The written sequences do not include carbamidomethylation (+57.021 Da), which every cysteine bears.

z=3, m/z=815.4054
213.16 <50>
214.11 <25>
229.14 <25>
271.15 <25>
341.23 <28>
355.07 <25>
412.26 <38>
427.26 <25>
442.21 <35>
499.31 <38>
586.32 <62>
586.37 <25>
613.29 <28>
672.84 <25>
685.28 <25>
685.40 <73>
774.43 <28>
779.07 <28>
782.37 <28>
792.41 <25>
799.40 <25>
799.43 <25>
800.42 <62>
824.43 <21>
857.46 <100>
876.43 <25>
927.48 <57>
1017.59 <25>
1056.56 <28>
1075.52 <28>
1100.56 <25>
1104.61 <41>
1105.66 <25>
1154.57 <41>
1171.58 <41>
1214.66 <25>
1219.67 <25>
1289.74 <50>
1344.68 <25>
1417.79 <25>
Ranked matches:
* NVGQGPFVGAFAQANEGDVSPNLR, probability 90%
PTMs: none; Theoretical neutral mass: 2443.1880 Da; Backbone bonds with an ion: 11 of 23; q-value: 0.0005; Precursor neutral mass: 2443.194 Da
Ions assigned:
m/z 499.31: y4
m/z 586.32: y5
m/z 685.40: y6
m/z 800.42: y7
m/z 857.46: y8
m/z 1100.56: y10
m/z 1171.58: y11
m/z 214.11: b2
m/z 271.15: b3
m/z 799.40: b8
m/z 927.48: b10
m/z 1344.68: b14
m/z 1154.57: y11-NH3
m/z 782.37: b8-NH3
m/z 1056.56: b11-H2O

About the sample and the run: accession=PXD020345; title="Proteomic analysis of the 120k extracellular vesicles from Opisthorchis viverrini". Taxonomy: Opisthorchis viverrini. Conditions of this sample: material: 120k extracellular vesicles from adult worm excretory/secretory products; medium: RPMI 1640 with 1% glucose; extract: intravesicular cargo proteins (sonication release); fraction: gel slice 3. The protease used was trypsin. Instrument | TripleTOF 6600.